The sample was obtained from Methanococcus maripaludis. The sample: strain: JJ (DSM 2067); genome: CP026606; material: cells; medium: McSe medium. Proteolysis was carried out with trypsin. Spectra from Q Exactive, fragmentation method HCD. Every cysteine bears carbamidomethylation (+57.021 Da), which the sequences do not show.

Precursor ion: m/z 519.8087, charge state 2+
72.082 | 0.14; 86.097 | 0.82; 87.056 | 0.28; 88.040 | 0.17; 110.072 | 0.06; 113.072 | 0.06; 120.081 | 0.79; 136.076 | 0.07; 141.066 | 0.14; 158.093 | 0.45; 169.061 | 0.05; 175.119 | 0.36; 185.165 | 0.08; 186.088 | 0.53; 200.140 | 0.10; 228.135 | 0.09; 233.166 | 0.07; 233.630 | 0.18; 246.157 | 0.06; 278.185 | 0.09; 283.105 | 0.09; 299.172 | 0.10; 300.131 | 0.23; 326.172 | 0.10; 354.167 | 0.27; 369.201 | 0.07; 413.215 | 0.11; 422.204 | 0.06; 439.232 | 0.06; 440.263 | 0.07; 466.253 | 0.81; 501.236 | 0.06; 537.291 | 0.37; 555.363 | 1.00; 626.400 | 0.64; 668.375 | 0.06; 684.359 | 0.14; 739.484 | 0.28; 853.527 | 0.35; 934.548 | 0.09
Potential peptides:
1. NANLAPLVAR	99%
Modified residues: none | Molecular formula: C45H79N15O13 | Monoisotopic mass: 1037.5982 Da | Error: +4.5 ppm | Intensity explained: 60% | Bonds covered: 6 of 9 | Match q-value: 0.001 | Residues whose order the peaks leave open: N1-A2, P6-V8
Matched peaks: y1+ = 175.119, y2+ = 246.157, y5+ = 555.363, y5++ = 278.185, y6+ = 626.400, y7+ = 739.484, y8+ = 853.527, b2+ = 186.088, b3+ = 300.131, b4+ = 413.215, b2-NH3+ = 169.061, b3-NH3+ = 283.105, a1+ = 87.056, a2+ = 158.093, int NL-CO = 200.140, int NL = 228.135, int ANL = 299.172, immonium V = 72.082, immonium L/I = 86.097